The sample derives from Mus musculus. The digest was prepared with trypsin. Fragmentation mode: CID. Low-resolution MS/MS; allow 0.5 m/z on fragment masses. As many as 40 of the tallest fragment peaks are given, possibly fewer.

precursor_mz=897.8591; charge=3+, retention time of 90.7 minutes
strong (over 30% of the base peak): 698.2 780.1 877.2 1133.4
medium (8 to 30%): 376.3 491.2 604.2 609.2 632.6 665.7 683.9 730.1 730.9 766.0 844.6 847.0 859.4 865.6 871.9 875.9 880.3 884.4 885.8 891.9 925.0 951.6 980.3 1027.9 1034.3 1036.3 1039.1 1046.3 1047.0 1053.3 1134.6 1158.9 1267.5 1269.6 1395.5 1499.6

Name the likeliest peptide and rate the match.
(tmt)-FSAEK(tmt)PVIEVPSMTILDK(tmt) (very strong, 99%)

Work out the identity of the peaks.
376.3 (y1), 491.2 (y2), 604.2 (y3), 609.2 (b7^2), 665.7 (b8^2), 730.9 (b9^2), 780.1 (b10^2), 871.9 (b12^2), 891.9 (parent-H2O^3), 1036.3 (y7), 1133.4 (y8), 1134.6 (y8 13C), 1158.9 (b17^2)

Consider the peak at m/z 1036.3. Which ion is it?
Assignment for m/z 1036.3: y7, i.e. the last 7 residues (SMTILDK), charge 1+.

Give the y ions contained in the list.
y1, y2, y3, y7 and y8.

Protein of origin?
Volume-regulated anion channel subunit LRRC8D (Lrrc8d, Q8BGR2), residues 262 to 279.

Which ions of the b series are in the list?
b7, b8, b9, b10, b12 and b17.